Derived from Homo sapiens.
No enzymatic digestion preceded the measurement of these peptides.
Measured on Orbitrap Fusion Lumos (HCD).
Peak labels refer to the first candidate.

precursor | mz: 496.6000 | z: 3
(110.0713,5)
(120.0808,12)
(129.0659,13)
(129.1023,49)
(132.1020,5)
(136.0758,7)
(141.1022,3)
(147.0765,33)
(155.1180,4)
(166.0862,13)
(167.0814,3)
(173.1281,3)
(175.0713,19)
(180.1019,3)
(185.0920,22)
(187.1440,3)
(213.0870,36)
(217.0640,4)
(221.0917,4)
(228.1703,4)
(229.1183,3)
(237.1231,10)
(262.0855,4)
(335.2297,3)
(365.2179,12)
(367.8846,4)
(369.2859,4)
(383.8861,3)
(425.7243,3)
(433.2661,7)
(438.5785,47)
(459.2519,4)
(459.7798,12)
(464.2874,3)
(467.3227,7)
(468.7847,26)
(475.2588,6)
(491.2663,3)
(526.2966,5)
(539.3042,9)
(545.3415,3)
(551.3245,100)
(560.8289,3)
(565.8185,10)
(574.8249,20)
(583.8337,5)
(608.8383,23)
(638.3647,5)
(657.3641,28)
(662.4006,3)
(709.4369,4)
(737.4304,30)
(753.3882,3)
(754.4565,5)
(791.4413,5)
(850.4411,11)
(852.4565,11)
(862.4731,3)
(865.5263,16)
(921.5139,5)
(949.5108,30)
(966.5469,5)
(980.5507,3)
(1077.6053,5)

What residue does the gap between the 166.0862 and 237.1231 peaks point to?
Spacing 71.0369 -> alanine (A), residue mass 71.0371.

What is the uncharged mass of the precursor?
From (m/z − 1.00728) × 3 we get 1486.778 Da.

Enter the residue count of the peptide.
14 residues in total.

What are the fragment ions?
y10++ 551.3245 | y12+++ 438.5785 | a2 147.0765 | y12++ 657.3641 | y11++ 608.8383 | b2 175.0713 | y1 166.0862 | y3 365.2179 | F immonium 120.0808 | y2 237.1231 | int(PVRGEV) 638.3647 | y4 464.2874

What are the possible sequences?
SSPDPVRGEVVKAF (prob. 0.99)